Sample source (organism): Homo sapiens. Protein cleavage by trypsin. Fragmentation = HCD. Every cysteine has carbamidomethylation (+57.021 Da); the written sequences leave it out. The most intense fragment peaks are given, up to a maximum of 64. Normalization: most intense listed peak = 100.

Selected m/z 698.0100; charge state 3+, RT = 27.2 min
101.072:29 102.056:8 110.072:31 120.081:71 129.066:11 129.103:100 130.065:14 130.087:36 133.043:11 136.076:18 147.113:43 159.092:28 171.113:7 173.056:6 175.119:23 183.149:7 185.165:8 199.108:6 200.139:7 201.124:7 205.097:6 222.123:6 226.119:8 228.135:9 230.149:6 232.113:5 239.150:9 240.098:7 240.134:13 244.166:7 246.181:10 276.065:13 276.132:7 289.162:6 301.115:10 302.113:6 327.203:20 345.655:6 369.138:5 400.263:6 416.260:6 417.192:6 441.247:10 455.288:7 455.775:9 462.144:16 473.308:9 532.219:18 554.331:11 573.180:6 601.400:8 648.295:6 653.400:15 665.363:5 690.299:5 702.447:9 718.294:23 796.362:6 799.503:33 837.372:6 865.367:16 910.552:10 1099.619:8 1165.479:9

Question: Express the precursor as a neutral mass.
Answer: 2091.008 Da, calculated as (m/z − 1.00728) × 3.

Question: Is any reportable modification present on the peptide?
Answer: No.

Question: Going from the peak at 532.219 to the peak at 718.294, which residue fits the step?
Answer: The residue mass of tryptophan (W) is 186.079, which matches the gap of 186.075.

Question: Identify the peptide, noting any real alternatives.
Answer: KQCDWFQGDQPTKNLVK, strong

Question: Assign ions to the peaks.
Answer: 101.072 imm(Q), 120.081 imm(F), 129.103 y1-H2O, 130.087 y1-NH3, 133.043 imm(C(cam)), 147.113 y1, 159.092 imm(W), 171.113 int PT-CO, 173.056 int GD, 199.108 int PT, 200.139 int NL-CO, 226.119 int QP, 228.135 int NL, 230.149 int TK, 239.150 b2-H2O, 240.134 b2-NH3, 246.181 y2, 276.065 int CD, 276.132 int FQ, 301.115 int QGD, 302.113 int DW, 327.203 int PTK, 417.192 b3, 441.247 int PTKN, 455.775 y8-NH3++, 462.144 int CDW, 473.308 y4, 532.219 b4, 554.331 int PTKNL, 601.400 y5, 653.400 int PTKNLV, 690.299 a5, 702.447 y6, 718.294 b5, 799.503 y7, 837.372 a6, 865.367 b6, 1099.619 y10, 1165.479 b9

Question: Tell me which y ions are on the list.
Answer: y1, y2, y4, y5, y6, y7 and y10.

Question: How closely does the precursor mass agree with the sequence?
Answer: The theoretical m/z is 698.0142, which gives an error of -6.0 ppm.